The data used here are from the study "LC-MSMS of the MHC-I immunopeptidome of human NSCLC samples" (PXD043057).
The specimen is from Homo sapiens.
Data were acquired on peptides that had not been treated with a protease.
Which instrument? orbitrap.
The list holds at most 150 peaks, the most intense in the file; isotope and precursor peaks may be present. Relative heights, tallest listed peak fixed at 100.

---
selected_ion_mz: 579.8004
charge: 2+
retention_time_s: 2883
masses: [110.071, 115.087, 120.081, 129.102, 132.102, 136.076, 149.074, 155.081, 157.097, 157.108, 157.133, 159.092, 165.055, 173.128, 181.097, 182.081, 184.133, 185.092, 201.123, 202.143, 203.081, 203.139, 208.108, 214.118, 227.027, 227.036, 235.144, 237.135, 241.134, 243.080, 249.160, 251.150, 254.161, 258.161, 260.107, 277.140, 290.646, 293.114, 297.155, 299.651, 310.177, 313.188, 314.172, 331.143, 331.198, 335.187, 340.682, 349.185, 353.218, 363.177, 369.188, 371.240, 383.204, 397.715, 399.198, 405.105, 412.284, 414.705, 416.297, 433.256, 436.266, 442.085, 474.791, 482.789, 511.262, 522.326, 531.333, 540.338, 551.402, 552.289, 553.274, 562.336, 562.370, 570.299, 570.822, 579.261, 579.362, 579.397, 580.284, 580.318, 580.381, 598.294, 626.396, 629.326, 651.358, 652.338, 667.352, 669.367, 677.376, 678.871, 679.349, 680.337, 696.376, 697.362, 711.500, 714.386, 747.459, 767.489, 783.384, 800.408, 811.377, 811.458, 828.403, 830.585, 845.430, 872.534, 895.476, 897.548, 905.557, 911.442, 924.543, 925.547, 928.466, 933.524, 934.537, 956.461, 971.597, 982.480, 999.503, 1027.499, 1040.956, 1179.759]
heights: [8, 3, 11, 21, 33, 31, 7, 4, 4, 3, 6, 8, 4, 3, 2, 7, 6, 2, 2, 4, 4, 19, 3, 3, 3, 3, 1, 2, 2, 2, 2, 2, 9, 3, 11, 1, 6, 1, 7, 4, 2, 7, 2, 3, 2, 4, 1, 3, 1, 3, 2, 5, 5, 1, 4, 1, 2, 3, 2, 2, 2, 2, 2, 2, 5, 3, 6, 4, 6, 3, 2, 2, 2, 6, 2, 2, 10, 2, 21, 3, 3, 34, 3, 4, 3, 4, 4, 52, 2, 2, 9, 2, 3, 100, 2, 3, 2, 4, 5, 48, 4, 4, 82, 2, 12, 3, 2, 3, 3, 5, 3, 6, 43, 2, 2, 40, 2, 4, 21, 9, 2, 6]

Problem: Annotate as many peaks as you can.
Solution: 697.362 (b6), 828.403 (b7), 669.367 (a6), 800.408 (a7), 928.466 (a8), 956.461 (b8), 598.294 (b5), 132.102 (y1), 999.503 (a9), 203.139 (y2), 260.107 (MQ internal), 679.349 (b6-H2O), 1027.499 (b9), 254.161 (b2), 313.188 (y3-H2O), 290.646 (b5-H2O^2), 570.299 (a5), 511.262 (b4), 383.204 (b3), 299.651 (b5^2), 811.377 (b7-NH3), 331.143 (MQA internal), 414.705 (b7^2), 349.185 (b6^2), 680.337 (b6-NH3), 331.198 (y3), 314.172 (y3-NH3), 237.135 (b2-NH3)

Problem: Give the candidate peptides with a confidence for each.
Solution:
  RPEQSVMQAL | 99%

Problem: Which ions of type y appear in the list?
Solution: y1, y2 and y3.

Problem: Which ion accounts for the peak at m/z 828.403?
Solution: m/z 828.403 is labelled b7, which refers to the first 7 residues (RPEQSVM), charge 1+.